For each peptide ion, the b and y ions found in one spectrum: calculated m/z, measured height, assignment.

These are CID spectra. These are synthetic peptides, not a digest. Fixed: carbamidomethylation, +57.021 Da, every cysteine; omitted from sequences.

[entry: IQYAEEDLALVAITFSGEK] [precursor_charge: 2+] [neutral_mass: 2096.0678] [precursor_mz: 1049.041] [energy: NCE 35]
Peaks
(405.213, 3%) = b3
(420.209, 6%) = y4
(476.250, 1%) = b4
(567.277, 15%) = y5
(568.322, 2%) = y11(2+)
(605.293, 3%) = b5
(624.864, 1%) = y12(2+)
(668.325, 49%) = y6
(734.336, 5%) = b6
(746.898, 2%) = y14(2+)
(781.409, 38%) = y7
(811.420, 1%) = y15(2+)
(849.362, 7%) = b7
(852.446, 100%) = y8
(928.470, 5%) = y17(2+)
(951.515, 55%) = y9
(962.447, 19%) = b8
(992.499, 4%) = y18(2+)
(1033.484, 26%) = b9
(1064.599, 41%) = y10
(1135.636, 36%) = y11
(1146.568, 35%) = b10
(1245.636, 53%) = b11
(1248.720, 8%) = y12
(1316.673, 31%) = b12
(1363.747, 12%) = y13
(1429.757, 22%) = b13
(1492.789, 13%) = y14
(1530.805, 7%) = b14
(1621.832, 7%) = y15
(1692.869, 5%) = y16
(1764.905, 4%) = b16
(1855.932, 11%) = y17
(1950.969, 3%) = b18
END

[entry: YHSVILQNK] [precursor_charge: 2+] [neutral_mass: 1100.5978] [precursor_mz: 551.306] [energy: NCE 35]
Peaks
(261.156, 3%) = y2
(301.130, 65%) = b2
(388.162, 8%) = b3
(389.214, 4%) = y3
(469.775, 21%) = y8(2+)
(487.230, 3%) = b4
(502.298, 10%) = y4
(600.314, 7%) = b5
(615.382, 13%) = y5
(713.398, 6%) = b6
(714.451, 18%) = y6
(801.483, 100%) = y7
(841.457, 4%) = b7
(955.500, 3%) = b8
END

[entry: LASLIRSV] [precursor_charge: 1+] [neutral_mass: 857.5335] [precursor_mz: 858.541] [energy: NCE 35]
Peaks
(272.160, 7%) = b3
(361.219, 7%) = y3
(385.245, 17%) = b4
(474.303, 6%) = y4
(498.329, 13%) = b5
(587.388, 7%) = y5
(654.430, 100%) = b6
(674.420, 10%) = y6
(741.462, 38%) = b7
(745.457, 5%) = y7
END

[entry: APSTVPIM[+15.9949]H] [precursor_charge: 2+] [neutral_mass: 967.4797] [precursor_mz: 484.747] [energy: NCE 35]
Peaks
(156.077, 3%) = y1
(169.097, 6%) = b2
(256.129, 4%) = b3
(257.128, 3%) = y4(2+)
(303.112, 3%) = y2
(306.662, 2%) = y5(2+)
(357.177, 5%) = b4
(400.702, 6%) = y7(2+)
(416.196, 2%) = y3
(449.229, 36%) = y8(2+)
(456.245, 40%) = b5
(513.249, 100%) = y4
(612.317, 15%) = y5
(666.382, 1%) = b7
(713.365, 8%) = y6
(800.397, 19%) = y7
(813.417, 5%) = b8
END

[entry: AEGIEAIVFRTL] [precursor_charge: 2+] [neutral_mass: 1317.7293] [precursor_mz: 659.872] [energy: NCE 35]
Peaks
(201.087, 3%) = b2
(233.150, 17%) = y2
(258.108, 7%) = b3
(371.193, 17%) = b4
(389.251, 35%) = y3
(500.235, 12%) = b5
(531.321, 1%) = y9(2+)
(536.319, 83%) = y4
(543.801, 38%) = b10(2+)
(559.832, 2%) = y10(2+)
(571.272, 28%) = b6
(594.325, 44%) = b11(2+)
(635.388, 100%) = y5
(684.356, 47%) = b7
(748.472, 44%) = y6
(783.425, 48%) = b8
(819.509, 38%) = y7
(930.493, 31%) = b9
(948.551, 58%) = y8
(1061.635, 2%) = y9
(1086.594, 65%) = b10
(1118.657, 12%) = y10
(1187.642, 3%) = b11
END